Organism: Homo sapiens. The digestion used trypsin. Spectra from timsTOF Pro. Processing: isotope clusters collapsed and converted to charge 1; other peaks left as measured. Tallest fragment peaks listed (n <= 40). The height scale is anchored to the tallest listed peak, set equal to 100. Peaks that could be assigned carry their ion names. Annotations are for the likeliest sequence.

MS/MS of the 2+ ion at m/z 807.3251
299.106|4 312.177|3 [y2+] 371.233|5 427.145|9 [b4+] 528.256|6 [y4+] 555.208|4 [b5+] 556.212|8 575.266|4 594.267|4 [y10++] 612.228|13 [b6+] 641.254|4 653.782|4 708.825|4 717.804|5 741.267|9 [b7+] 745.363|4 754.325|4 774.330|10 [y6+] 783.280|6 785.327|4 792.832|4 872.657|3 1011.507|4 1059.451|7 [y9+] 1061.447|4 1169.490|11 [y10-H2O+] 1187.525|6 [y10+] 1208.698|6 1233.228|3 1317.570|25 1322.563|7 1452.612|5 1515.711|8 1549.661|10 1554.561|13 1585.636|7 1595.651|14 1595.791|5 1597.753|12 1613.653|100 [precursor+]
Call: EN[-17.0265]AEQGEVDMESHR, probability 0.70
Observed mass: 1612.636 Da